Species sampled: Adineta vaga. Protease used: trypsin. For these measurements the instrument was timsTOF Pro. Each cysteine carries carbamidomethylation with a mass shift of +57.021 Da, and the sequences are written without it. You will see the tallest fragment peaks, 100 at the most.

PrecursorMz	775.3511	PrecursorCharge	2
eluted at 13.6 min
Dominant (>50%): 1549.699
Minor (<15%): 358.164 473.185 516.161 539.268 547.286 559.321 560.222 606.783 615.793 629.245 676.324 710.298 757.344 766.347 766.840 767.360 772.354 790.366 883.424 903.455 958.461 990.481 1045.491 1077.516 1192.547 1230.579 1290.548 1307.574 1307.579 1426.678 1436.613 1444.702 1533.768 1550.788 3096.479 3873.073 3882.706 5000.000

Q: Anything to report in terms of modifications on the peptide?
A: None to report.

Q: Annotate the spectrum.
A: 547.286 = y4, 676.324 = y5, 790.366 = y6, 903.455 = y7, 990.481 = y8, 1077.516 = y9, 539.268 = y9^2, 1192.547 = y10, 1307.574 = y11, 1436.613 = y12, 358.164 = b3, 473.185 = b4, 560.222 = b5, 772.354 = y6-18, 1290.548 = y11-17, 710.298 = y12-17^2, 629.245 = b6-18, 766.347 = precursor-18^2, 766.840 = precursor-17^2, 1549.699 = precursor

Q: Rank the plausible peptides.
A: LEDDSSINEEDRK (confidence 99%)